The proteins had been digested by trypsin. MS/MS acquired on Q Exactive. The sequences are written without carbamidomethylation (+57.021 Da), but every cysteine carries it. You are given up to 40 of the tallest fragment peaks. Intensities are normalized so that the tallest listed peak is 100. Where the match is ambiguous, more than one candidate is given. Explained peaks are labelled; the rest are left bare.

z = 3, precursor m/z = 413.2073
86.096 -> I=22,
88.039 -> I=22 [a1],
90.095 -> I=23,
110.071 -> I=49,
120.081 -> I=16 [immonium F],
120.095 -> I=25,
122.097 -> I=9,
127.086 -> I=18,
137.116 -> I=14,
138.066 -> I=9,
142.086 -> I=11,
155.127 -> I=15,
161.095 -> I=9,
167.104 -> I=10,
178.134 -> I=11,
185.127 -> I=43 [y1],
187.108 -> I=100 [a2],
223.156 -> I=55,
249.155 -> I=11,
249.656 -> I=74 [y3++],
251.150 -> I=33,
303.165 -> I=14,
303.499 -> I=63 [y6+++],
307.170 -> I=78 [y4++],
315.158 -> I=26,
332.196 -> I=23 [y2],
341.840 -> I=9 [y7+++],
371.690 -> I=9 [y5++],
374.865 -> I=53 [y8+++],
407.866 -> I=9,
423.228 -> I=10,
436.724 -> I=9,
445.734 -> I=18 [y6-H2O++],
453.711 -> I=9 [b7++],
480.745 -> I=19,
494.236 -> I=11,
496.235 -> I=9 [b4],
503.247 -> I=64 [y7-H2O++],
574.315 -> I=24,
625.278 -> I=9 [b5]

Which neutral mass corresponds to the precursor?
The value is 1236.600 Da, the product of (m/z − 1.00728) and 3.

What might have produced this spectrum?
DVDR(+10.01)EDR(+10.01)FR(+10.01) (prob. 0.95)